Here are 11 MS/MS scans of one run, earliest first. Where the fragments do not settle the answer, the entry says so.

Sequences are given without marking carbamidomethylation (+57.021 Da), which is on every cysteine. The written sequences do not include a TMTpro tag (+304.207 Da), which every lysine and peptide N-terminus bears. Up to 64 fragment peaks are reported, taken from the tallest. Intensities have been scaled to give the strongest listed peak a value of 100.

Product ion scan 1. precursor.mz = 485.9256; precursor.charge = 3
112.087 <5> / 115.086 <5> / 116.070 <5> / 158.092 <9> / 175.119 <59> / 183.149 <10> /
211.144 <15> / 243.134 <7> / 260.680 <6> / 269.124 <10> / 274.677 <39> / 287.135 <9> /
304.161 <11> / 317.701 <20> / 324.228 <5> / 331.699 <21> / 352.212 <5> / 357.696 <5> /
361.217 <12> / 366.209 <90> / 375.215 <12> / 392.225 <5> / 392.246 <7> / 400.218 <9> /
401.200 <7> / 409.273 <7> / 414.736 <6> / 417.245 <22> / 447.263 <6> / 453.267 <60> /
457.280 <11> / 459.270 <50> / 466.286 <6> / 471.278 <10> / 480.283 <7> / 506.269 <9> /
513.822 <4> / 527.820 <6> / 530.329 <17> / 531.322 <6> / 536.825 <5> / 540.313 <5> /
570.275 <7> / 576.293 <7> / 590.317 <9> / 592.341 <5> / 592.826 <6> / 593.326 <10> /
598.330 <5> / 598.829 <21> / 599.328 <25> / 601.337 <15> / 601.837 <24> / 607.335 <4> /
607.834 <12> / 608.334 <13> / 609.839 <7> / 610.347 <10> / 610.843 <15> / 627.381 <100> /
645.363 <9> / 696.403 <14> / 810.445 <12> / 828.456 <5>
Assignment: SRNS[+79.9663]PLLER [0.99]
Formula: C52[13C]7H104N17[15N]2O21P; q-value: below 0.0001; Protein match: Serine/threonine-protein kinase MARK2 (MARK2, Q7KZI7)
Explained peaks:
mz,ion
175.119,y1+
304.161,y2+
417.245,y3+
530.329,y4+
627.381,y5+
392.246,b1+
274.677,b2++
331.699,b3++
158.092,y1-NH3+
287.135,y2-NH3+
400.218,y3-NH3+
696.403,y6-H3PO4+
810.445,y7-H3PO4+
531.322,b2-NH3+
645.363,b3-NH3+
366.209,b4-H3PO4++
828.456,b5-H3PO4+
414.736,b5-H3PO4++
471.278,b6-H3PO4++
527.820,b7-H3PO4++
592.341,b8-H3PO4++
453.267,precursor-H3PO4+++
183.149,int. PL-CO
211.144,int. PL
243.134,int. LE
324.228,int. PLL
112.087,imm(R-NH3)

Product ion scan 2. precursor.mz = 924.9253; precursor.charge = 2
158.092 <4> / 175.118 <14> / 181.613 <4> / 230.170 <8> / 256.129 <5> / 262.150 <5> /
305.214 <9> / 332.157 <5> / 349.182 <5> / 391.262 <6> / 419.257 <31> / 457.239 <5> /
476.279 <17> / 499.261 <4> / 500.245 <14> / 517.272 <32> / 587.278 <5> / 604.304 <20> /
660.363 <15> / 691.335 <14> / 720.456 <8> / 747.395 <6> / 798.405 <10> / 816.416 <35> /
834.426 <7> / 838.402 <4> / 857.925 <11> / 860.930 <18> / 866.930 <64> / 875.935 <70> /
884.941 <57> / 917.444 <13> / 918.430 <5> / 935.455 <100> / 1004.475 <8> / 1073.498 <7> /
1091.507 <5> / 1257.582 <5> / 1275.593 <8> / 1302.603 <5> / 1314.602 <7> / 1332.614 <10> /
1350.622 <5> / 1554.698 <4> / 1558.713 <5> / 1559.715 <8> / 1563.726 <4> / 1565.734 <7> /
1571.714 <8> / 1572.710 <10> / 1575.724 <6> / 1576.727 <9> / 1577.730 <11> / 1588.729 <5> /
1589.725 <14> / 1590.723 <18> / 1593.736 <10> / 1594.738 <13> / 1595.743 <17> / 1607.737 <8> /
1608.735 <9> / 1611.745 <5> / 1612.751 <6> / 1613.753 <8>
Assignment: NGPSSS[+79.9663]PFSSPASSR [0.99]
Formula: C68[13C]7H119N20[15N]2O30P
Explained peaks:
mz,ion
175.118,y1+
262.150,y2+
349.182,y3+
517.272,y5+
604.304,y6+
691.335,y7+
838.402,y8+
935.455,y9+
419.257,b1+
476.279,b2+
660.363,b4+
747.395,b5+
158.092,y1-NH3+
332.157,y3-NH3+
499.261,y5-H2O+
500.245,y5-NH3+
587.278,y6-NH3+
917.444,y9-H2O+
918.430,y9-NH3+
1004.475,y10-H3PO4+
1091.507,y11-H3PO4+
1275.593,y13-H3PO4+
1332.614,y14-H3PO4+
816.416,b6-H3PO4+
391.262,a1+
875.935,precursor-H3PO4++
256.129,int. SPA
305.214,tag ion

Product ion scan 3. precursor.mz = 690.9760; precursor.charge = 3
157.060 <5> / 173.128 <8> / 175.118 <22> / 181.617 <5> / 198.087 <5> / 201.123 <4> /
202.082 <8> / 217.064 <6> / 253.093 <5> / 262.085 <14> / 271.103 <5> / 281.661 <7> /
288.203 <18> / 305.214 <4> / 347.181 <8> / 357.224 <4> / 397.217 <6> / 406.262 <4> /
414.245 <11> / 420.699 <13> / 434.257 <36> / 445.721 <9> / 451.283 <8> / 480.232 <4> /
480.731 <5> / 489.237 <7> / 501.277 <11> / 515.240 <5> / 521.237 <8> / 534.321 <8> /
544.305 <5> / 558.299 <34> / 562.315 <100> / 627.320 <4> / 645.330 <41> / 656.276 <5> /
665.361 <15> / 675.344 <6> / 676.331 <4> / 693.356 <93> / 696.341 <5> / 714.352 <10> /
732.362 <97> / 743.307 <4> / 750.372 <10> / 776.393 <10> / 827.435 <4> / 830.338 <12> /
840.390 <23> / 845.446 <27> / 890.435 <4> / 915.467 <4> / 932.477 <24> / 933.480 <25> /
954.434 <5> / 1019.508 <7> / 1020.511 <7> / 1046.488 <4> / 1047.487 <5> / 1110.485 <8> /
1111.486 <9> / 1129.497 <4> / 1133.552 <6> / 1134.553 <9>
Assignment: EQMM[+15.9949]NSSISSGSGS[+79.9663]LR [0.95]
Formula: C72[13C]7H137N22[15N]2O34PS2; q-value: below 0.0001; Protein match: Disks large homolog 1 (DLG1, Q12959)
Explained peaks:
mz,ion
175.118,y1+
288.203,y2+
656.276,y6+
743.307,y7+
830.338,y8+
434.257,b1+
562.315,b2+
693.356,b3+
840.390,b4+
954.434,b5+
357.224,y3-H3PO4+
414.245,y4-H3PO4+
501.277,y5-H3PO4+
558.299,y6-H3PO4+
645.330,y7-H3PO4+
732.362,y8-H3PO4+
845.446,y9-H3PO4+
932.477,y10-H3PO4+
1019.508,y11-H3PO4+
1133.552,y12-H3PO4+
544.305,b2-H2O+
675.344,b3-H2O+
676.331,b3-NH3+
776.393,b4-CH4SO+
890.435,b5-CH4SO+
1110.485,b7-H2O+
406.262,a1+
534.321,a2+
665.361,a3+
173.128,int. SI-CO
201.123,int. SI
202.082,int. NS
262.085,int. M[+15.9949]N
305.214,tag ion
933.480,y10-H3PO4+ iso1
1020.511,y11-H3PO4+ iso1
1111.486,b7-H2O+ iso1
1134.553,y12-H3PO4+ iso1

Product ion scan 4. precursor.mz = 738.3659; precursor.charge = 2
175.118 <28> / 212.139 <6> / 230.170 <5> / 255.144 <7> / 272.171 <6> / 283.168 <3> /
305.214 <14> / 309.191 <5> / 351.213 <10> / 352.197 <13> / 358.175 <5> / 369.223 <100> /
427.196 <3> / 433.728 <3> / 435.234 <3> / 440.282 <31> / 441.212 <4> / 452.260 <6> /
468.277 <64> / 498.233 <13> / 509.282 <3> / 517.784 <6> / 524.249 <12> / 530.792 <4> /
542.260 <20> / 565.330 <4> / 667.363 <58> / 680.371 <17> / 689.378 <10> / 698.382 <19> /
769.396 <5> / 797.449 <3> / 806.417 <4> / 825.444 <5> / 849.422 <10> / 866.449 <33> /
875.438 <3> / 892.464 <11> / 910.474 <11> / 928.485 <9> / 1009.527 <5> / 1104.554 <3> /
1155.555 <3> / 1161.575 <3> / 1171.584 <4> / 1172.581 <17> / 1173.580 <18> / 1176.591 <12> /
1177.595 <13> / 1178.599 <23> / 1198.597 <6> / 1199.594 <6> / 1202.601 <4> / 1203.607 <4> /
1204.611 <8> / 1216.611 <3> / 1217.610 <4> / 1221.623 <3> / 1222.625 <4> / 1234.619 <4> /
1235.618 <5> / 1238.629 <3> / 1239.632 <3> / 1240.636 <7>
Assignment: YPPYTT[+79.9663]PPR [0.98]
Formula: C60[13C]7H100N13[15N]2O20P; Protein match: Kinesin-like protein KIF1C (KIF1C, O43896)
Explained peaks:
mz,ion
175.118,y1+
272.171,y2+
369.223,y3+
468.277,b1+
565.330,b2+
825.444,b4+
255.144,y2-NH3+
351.213,y3-H2O+
352.197,y3-NH3+
452.260,y4-H3PO4+
910.474,y8-H3PO4+
1009.527,b6-H3PO4+
440.282,a1+
797.449,a4+
689.378,precursor-H3PO4++
358.175,int. PPY
305.214,tag ion

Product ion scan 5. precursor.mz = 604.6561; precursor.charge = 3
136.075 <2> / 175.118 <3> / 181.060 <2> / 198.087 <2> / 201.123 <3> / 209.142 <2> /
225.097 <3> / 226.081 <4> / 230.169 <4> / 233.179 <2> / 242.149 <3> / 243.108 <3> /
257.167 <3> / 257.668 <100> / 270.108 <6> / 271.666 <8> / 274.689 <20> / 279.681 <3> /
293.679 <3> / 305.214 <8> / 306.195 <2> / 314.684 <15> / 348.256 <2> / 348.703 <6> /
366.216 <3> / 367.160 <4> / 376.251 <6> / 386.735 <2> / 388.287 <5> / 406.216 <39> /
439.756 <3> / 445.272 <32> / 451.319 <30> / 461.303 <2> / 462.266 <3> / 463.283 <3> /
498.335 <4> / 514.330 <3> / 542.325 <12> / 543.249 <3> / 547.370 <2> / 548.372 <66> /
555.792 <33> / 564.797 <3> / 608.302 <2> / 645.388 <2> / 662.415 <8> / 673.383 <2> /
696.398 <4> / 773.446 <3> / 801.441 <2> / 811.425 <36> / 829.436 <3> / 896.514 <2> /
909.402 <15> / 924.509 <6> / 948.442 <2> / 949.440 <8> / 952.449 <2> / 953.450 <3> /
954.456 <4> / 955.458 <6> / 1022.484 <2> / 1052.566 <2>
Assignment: AS[+79.9663]PPGDLQNPK [0.99]
Formula: C64[13C]14H129N16[15N]4O26P; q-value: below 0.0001; Protein match: DNA fragmentation factor subunit alpha (DFFA, O00273)
Explained peaks:
mz,ion
451.319,y1+
548.372,y2+
274.689,y2++
662.415,y3+
376.251,b1+
543.249,b2+
909.402,b6+
1022.484,b7+
645.388,y3-NH3+
773.446,y4-NH3+
445.272,b2-H3PO4+
542.325,b3-H3PO4+
696.398,b5-H3PO4+
811.425,b6-H3PO4+
924.509,b7-H3PO4+
1052.566,b8-H3PO4+
348.256,a1+
242.149,int. LQ
243.108,int. QN
270.108,int. PGD
367.160,int. PPGD
608.302,int. PPGDLQ
305.214,tag ion

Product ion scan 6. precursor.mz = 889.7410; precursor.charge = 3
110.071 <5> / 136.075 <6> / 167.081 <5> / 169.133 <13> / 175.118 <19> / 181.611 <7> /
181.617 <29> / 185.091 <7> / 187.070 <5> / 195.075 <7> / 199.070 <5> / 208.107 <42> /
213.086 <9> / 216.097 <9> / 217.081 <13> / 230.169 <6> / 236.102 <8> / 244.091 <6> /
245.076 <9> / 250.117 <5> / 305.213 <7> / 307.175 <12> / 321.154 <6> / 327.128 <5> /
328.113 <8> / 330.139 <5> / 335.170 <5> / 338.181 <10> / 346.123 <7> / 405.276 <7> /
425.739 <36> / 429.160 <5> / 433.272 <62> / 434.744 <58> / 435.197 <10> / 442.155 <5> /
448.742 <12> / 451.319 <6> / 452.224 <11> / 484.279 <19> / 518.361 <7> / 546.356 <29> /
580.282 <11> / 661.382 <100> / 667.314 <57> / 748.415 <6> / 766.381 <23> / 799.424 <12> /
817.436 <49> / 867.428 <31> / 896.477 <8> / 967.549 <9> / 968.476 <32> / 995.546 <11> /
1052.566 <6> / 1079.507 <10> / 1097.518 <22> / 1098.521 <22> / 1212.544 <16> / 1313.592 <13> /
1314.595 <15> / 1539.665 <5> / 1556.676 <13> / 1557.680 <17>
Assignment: QIDSS[+79.9663]PVGGETDETTVSQNYR [0.98]
Formula: C101[13C]7H173N28[15N]2O46P; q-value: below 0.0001; Protein match: Protein transport protein Sec16A (SEC16A, O15027)
Explained peaks:
mz,ion
175.118,y1+
338.181,y2+
452.224,y3+
580.282,y4+
667.314,y5+
766.381,y6+
867.428,y7+
968.476,y8+
1097.518,y9+
1212.544,y10+
1313.592,y11+
1556.676,y14+
433.272,b1+
546.356,b2+
661.382,b3+
748.415,b4+
321.154,y2-NH3+
435.197,y3-NH3+
1079.507,y9-H2O+
817.436,b5-H3PO4+
405.276,a1+
518.361,a2+
187.070,int. GE
199.070,int. TD-H2O
216.097,int. SQ
217.081,int. TD
244.091,int. GGE
245.076,int. DE
328.113,int. ETD-H2O
330.139,int. SQN
346.123,int. ETD
136.075,imm(Y)
305.213,tag ion
1098.521,y9+ iso1
1314.595,y11+ iso1
1557.680,y14+ iso1

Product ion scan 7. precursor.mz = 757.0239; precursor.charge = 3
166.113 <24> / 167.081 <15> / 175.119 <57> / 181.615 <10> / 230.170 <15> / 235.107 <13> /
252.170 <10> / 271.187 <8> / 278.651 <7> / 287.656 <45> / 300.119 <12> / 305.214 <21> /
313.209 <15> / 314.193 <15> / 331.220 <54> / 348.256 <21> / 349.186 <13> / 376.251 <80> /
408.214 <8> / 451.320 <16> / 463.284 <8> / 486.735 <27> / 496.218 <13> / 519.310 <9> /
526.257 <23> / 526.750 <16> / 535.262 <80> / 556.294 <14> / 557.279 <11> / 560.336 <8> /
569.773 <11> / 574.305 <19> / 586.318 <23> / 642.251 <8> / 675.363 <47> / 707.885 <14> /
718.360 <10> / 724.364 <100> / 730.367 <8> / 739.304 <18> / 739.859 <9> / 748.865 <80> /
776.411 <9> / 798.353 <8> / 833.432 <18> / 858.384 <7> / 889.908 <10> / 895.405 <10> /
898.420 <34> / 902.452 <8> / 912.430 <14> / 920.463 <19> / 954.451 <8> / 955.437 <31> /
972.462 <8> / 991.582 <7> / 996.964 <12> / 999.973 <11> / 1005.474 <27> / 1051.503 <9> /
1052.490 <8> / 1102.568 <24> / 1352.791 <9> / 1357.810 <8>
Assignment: APSDTGSLS[+79.9663]PPWDQDRR [0.99]
Formula: C87[13C]7H147N26[15N]2O35P; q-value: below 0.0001; Protein match: Melanoma inhibitory activity protein 2 (MIA2, Q96PC5)
Explained peaks:
mz,ion
175.119,y1+
331.220,y2+
166.113,y2++
574.305,y4+
287.656,y4++
972.462,y7+
486.735,y7++
535.262,y8++
376.251,b1+
560.336,b3+
675.363,b4+
776.411,b5+
833.432,b6+
920.463,b7+
313.209,y2-H2O+
314.193,y2-NH3+
556.294,y4-H2O+
557.279,y4-NH3+
278.651,y4-H2O++
858.384,y6-NH3+
954.451,y7-H2O+
955.437,y7-NH3+
1051.503,y8-H2O+
1052.490,y8-NH3+
526.257,y8-H2O++
526.750,y8-NH3++
569.773,y9-H3PO4++
748.865,y13-H3PO4++
898.420,y16-H3PO4++
902.452,b7-H2O+
1102.568,b9-H3PO4+
348.256,a1+
724.364,precursor-H3PO4+++
300.119,int. PSD
496.218,int. PPWD
642.251,int. PWDQD
739.304,int. PPWDQD
798.353,int. PWDQDR
305.214,tag ion

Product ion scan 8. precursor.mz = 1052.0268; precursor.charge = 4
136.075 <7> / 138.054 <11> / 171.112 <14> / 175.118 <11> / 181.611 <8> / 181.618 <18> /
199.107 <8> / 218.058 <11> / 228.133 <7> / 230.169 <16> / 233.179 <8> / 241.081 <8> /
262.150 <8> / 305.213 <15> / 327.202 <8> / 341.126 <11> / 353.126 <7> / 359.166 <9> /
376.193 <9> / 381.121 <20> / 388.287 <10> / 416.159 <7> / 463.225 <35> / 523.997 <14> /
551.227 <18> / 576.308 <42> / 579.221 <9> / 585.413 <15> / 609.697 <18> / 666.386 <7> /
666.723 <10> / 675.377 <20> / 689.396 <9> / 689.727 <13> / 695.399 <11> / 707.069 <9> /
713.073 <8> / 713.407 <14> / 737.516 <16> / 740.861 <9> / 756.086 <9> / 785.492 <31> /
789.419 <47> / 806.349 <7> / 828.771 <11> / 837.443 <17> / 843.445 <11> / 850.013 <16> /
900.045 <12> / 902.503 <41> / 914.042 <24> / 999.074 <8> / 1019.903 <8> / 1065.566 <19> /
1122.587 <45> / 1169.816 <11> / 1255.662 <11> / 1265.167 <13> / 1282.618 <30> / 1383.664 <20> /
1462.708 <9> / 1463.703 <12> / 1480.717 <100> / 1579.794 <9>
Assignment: KKPSTDEQTS[+79.9663]SAEEDVPTCGYLNVLSNSR [0.55]; else KKPSTDEQT[+79.9663]SSAEEDVPTCGYLNVLSNSR [0.30]; else KKPSTDEQTSS[+79.9663]AEEDVPTCGYLNVLSNSR [0.10]
Protein match: Actin filament-associated protein 1 (AFAP1, Q8N556)
Explained peaks for the leading candidate:
mz,ion
175.118,y1+
262.150,y2+
376.193,y3+
463.225,y4+
576.308,y5+
675.377,y6+
789.419,y7+
902.503,y8+
1065.566,y9+
1122.587,y10+
1282.618,y11+
1383.664,y12+
1480.717,y13+
740.861,y13++
1579.794,y14+
737.516,b1+
1169.816,b2+
585.413,b2++
785.492,b6++
523.997,b6+++
850.013,b7++
914.042,b8++
609.697,b8+++
359.166,y3-NH3+
1462.708,y13-H2O+
1463.703,y13-NH3+
999.074,b10-H3PO4++
171.112,int. PT-CO
199.107,int. PT
218.058,int. CG
228.133,int. LN
327.202,int. LNV
381.121,int. CGY
416.159,int. PTCG
579.221,int. PTCGY
136.075,imm(Y)
305.213,tag ion

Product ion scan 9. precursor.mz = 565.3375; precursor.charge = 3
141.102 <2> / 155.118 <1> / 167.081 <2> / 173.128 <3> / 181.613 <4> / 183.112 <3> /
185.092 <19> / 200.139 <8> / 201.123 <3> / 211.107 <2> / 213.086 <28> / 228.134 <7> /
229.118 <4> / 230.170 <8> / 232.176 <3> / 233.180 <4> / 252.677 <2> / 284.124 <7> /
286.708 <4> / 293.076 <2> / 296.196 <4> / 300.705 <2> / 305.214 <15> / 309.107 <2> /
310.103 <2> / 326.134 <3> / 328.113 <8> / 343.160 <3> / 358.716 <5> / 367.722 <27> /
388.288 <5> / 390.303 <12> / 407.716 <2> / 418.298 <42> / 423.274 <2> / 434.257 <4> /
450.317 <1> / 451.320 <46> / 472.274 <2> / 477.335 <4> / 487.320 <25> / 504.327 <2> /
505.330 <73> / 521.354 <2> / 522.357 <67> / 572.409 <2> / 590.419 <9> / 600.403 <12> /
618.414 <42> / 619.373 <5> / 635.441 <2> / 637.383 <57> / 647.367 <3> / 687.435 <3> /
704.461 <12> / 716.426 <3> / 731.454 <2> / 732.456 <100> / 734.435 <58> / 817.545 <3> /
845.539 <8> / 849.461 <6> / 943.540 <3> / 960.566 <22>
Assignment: LSLNIDPDAK [0.99]
Formula: C63[13C]14H130N14[15N]4O23; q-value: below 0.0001; Protein match: Endoplasmin (HSP90B1, P14625)
Explained peaks:
mz,ion
451.320,y1+
522.357,y2+
637.383,y3+
734.435,y4+
367.722,y4++
849.461,y5+
418.298,b1+
505.330,b2+
618.414,b3+
732.456,b4+
845.539,b5+
960.566,b6+
619.373,y3-H2O+
716.426,y4-H2O+
358.716,y4-H2O++
487.320,b2-H2O+
600.403,b3-H2O+
943.540,b6-NH3+
390.303,a1+
477.335,a2+
590.419,a3+
704.461,a4+
817.545,a5+
173.128,int. SL-CO
183.112,int. SL-H2O
185.092,int. DP-CO
200.139,int. LN-CO
201.123,int. SL
213.086,int. DP
228.134,int. LN
229.118,int. ID
284.124,int. PDA
328.113,int. DPD
343.160,int. NID
305.214,tag ion

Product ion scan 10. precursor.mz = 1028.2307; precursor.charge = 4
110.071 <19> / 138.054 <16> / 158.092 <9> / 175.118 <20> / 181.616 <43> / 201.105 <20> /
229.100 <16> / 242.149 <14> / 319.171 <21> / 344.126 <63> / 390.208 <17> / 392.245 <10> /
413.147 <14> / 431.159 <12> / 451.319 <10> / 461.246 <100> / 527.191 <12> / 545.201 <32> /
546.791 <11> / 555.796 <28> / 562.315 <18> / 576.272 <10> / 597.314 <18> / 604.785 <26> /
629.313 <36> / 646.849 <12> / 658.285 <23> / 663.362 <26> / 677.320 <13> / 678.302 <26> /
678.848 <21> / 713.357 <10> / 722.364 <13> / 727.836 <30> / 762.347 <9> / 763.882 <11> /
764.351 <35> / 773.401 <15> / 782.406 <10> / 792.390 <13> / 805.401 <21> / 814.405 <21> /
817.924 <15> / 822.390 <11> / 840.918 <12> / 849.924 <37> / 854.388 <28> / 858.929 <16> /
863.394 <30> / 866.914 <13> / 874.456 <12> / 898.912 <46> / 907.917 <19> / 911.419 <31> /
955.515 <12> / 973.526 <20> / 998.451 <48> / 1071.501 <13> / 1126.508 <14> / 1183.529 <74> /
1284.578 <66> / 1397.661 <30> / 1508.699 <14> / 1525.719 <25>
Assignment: STS[+79.9663]TPNVHM[+15.9949]VSTTAPMDSNLIQLTGQSFSTDAAGSR [0.45]; else STST[+79.9663]PNVHM[+15.9949]VSTTAPMDSNLIQLTGQSFSTDAAGSR [0.30]; else ST[+79.9663]STPNVHM[+15.9949]VSTTAPMDSNLIQLTGQSFSTDAAGSR [0.20]
Protein match: Serine/threonine-protein kinase A-Raf (ARAF, P10398)
Explained peaks for the leading candidate:
mz,ion
175.118,y1+
319.171,y3+
390.208,y4+
461.246,y5+
576.272,y6+
677.320,y7+
764.351,y8+
911.419,y9+
998.451,y10+
1126.508,y11+
1183.529,y12+
1284.578,y13+
1397.661,y14+
1525.719,y15+
392.245,b1+
1071.501,b7+
604.785,b8++
678.302,b9++
727.836,b10++
907.917,b14++
158.092,y1-NH3+
1508.699,y15-NH3+
562.315,b3-H3PO4+
663.362,b4-H3PO4+
874.456,b6-H3PO4+
973.526,b7-H3PO4+
555.796,b8-H3PO4++
629.313,b9-H3PO4++
678.848,b10-H3PO4++
722.364,b11-H3PO4++
762.347,b11-H2O++
863.394,b13-H2O++
858.929,b14-H3PO4++
898.912,b14-H2O++
201.105,int. PM-CO
229.100,int. PM
242.149,int. IQ
344.126,int. PMD
431.159,int. PMDS
545.201,int. PMDSN
658.285,int. PMDSNL
110.071,imm(H)

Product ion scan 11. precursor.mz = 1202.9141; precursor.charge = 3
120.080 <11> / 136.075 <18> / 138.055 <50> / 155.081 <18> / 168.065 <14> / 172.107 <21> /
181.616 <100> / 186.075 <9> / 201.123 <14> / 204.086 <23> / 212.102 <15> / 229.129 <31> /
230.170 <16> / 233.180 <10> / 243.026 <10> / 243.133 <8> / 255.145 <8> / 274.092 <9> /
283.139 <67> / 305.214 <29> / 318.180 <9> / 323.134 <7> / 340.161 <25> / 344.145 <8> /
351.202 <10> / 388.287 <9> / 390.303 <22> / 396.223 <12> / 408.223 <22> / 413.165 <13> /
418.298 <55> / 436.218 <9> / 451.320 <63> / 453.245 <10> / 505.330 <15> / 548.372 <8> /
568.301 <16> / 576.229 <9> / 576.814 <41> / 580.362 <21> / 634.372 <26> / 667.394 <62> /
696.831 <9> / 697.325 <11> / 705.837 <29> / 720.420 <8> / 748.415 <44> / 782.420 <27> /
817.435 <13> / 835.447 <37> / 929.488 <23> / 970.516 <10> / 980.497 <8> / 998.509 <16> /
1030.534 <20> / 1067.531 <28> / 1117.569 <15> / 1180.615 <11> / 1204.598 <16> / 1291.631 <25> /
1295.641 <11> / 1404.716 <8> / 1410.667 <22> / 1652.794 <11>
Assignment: ISENSYS[+79.9663]LDDLEIGPGQLSSSTFDSEK [0.99]
Formula: C140[13C]14H243N32[15N]4O60P; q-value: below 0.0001; Protein match: LIM domain and actin-binding protein 1 (LIMA1, Q9UHB6)
Explained peaks:
mz,ion
451.320,y1+
580.362,y2+
667.394,y3+
782.420,y4+
929.488,y5+
1030.534,y6+
1117.569,y7+
1204.598,y8+
1291.631,y9+
1404.716,y10+
418.298,b1+
505.330,b2+
634.372,b3+
748.415,b4+
835.447,b5+
998.509,b6+
817.435,b5-H2O+
980.497,b6-H2O+
1067.531,b7-H3PO4+
1180.615,b8-H3PO4+
1295.641,b9-H3PO4+
1410.667,b10-H3PO4+
1652.794,b12-H3PO4+
390.303,a1+
720.420,a4+
970.516,a6+
155.081,int. GP
201.123,int. LS
212.102,int. GPG
243.133,int. LE
283.139,int. PGQ
340.161,int. GPGQ
344.145,int. LDD
396.223,int. PGQL
120.080,imm(F)
136.075,imm(Y)
305.214,tag ion

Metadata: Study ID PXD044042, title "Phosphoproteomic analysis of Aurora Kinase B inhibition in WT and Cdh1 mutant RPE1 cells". Sample species: Homo sapiens. Urea lysis, reduction/alkylation, LysC/trypsin digestion, TMT16 labelling, pooling, Fe-NTA phosphopeptide enrichment, StageTip desalting; hrMS2 on Orbitrap Eclipse (flow-through fractionated by basic reverse phase for RTS-SPS-MS3). Conditions of this sample: strain: RPE1; material: cells; tmt mix: wild type and Cdh1 mutant, barasertib and untreated. The digesting enzyme was trypsin. Measured on Orbitrap Eclipse (HCD).